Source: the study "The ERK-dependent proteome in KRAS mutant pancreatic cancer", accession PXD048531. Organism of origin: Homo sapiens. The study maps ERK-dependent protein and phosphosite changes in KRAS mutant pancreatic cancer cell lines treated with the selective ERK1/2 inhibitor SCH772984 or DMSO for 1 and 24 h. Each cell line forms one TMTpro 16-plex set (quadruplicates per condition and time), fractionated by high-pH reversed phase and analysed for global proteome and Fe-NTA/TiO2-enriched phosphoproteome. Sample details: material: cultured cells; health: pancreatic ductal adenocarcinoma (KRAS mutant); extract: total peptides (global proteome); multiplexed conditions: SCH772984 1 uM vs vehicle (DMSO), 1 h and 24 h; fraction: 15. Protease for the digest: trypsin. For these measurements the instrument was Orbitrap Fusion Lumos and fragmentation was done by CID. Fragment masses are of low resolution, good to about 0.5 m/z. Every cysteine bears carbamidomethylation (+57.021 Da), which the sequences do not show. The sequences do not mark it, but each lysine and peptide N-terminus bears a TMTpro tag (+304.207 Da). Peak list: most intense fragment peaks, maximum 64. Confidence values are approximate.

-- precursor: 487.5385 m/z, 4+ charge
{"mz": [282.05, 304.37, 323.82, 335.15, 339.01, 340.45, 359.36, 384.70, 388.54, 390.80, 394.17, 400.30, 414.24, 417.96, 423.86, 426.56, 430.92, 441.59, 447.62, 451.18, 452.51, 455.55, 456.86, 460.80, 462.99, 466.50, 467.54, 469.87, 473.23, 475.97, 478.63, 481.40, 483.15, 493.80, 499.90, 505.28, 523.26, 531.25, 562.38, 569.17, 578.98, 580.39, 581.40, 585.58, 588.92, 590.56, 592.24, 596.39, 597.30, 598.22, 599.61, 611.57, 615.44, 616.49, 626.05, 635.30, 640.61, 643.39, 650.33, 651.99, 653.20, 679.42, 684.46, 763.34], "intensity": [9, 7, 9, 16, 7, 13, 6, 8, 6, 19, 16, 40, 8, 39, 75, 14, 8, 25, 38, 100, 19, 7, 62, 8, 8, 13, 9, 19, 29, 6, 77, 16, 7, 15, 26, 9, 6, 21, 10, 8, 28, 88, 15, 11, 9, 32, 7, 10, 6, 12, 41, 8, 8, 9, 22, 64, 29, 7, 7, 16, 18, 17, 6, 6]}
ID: LLHTQYHAVEK
Chance of being right: 95%
PTMs: only the fixed ones
Monoisotopic mass: 1946.1235 Da
Precursor mass error: +0.7 ppm
Explained intensity: 38%
Source protein: Cytosolic iron-sulfur assembly component 3 (CIAO3, Q9H6Q4)
Position in protein: 457-467
Organism: Homo sapiens
Neutral mass: 1946.125 Da
Fragment matches: b8+++ at 423.86, y1 at 451.18, b9+++ at 456.86, b2 at 531.25, y2 at 580.39, y2 13C at 581.40, b7++ at 599.61, b8++ at 635.30, b3-H2O at 650.33, y3 at 679.42, b9++ at 684.46